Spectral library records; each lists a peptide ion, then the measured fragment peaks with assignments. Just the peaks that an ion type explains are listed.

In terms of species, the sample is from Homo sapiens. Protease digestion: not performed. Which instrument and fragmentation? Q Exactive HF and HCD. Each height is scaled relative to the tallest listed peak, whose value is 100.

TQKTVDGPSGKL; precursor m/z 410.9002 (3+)
-----
1. mz=86.098 int=100 id=imm. L/I
2. mz=88.041 int=9 id=imm. D
3. mz=101.072 int=11 id=imm. Q
4. mz=132.103 int=41 id=y1
5. mz=212.105 int=10 id=b2-18
6. mz=224.105 int=9 id=internal GPS-18
7. mz=230.116 int=34 id=b2
8. mz=242.116 int=7 id=internal GPS
9. mz=251.157 int=73 id=y5(2+)
10. mz=260.199 int=16 id=y2
11. mz=273.158 int=12 id=internal SGK
12. mz=279.669 int=15 id=b5(2+)
13. mz=299.138 int=8 id=internal GPSG
14. mz=317.221 int=23 id=y3
15. mz=370.213 int=15 id=internal PSGK
16. mz=386.243 int=12 id=y4-18
17. mz=404.254 int=50 id=y4
18. mz=444.251 int=12 id=internal KTVD
19. mz=501.311 int=21 id=y5
20. mz=540.320 int=12 id=b5-18
21. mz=556.806 int=9 id=y11-17(2+)
22. mz=558.328 int=41 id=b5
23. mz=673.361 int=18 id=b6
24. mz=873.472 int=11 id=y9
-----
Estimated confidence: secure, 99%

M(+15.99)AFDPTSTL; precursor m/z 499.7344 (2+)
-----
1. mz=70.066 int=51 id=imm. P
2. mz=74.061 int=79 id=imm. T
3. mz=86.098 int=100 id=imm. L/I
4. mz=120.082 int=14 id=imm. F
5. mz=132.103 int=56 id=y1
6. mz=191.086 int=27 id=a2
7. mz=215.141 int=13 id=y2-18
8. mz=219.082 int=40 id=b2
9. mz=233.152 int=40 id=y2
10. mz=366.151 int=20 id=b3
11. mz=417.180 int=13 id=b4-64
12. mz=481.179 int=43 id=b4
-----
Estimated confidence: secure, 99%

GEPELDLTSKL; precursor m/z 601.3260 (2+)
-----
1. mz=84.046 int=13 id=imm. E-18
2. mz=84.082 int=57 id=imm. K-17
3. mz=86.098 int=75 id=imm. L/I
4. mz=102.056 int=14 id=imm. E
5. mz=132.103 int=20 id=y1
6. mz=159.078 int=46 id=a2
7. mz=187.073 int=56 id=b2
8. mz=260.199 int=14 id=y2
9. mz=340.190 int=18 id=internal PEL
10. mz=347.232 int=10 id=y3
11. mz=448.281 int=10 id=y4
12. mz=455.217 int=19 id=internal PELD
13. mz=499.287 int=8 id=y9-18(2+)
14. mz=508.292 int=100 id=y9(2+)
15. mz=561.365 int=8 id=y5
16. mz=568.303 int=7 id=internal PELDL
17. mz=669.354 int=6 id=internal PELDLT
18. mz=676.392 int=15 id=y6
19. mz=789.480 int=23 id=y7
20. mz=918.522 int=12 id=y8
21. mz=1015.575 int=20 id=y9
-----
Estimated confidence: secure, 99%

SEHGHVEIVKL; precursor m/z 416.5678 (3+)
-----
1. mz=102.056 int=30 id=imm. E
2. mz=110.073 int=62 id=imm. H
3. mz=132.103 int=100 id=y1
4. mz=189.089 int=82 id=a2
5. mz=217.084 int=23 id=b2
6. mz=243.172 int=13 id=y2-17
7. mz=260.199 int=59 id=y2
8. mz=274.616 int=20 id=b5(2+)
9. mz=324.151 int=19 id=b6(2+)
10. mz=332.150 int=16 id=internal HGH
11. mz=336.134 int=8 id=b3-18
12. mz=342.206 int=10 id=internal VEI
13. mz=344.541 int=18 id=y9(3+)
14. mz=354.144 int=13 id=b3
15. mz=359.269 int=16 id=y3
16. mz=388.672 int=54 id=b7(2+)
17. mz=410.892 int=9 id=prec-17(3+)
18. mz=411.167 int=9 id=b4
19. mz=431.218 int=19 id=internal HGHV
20. mz=445.215 int=22 id=b8(2+)
21. mz=516.310 int=12 id=y9(2+)
22. mz=520.231 int=28 id=a5
23. mz=548.226 int=44 id=b5
24. mz=601.398 int=11 id=y5
25. mz=647.295 int=9 id=b6
26. mz=776.338 int=44 id=b7
27. mz=889.420 int=19 id=b8
28. mz=988.495 int=8 id=b9
-----
Estimated confidence: secure, 99%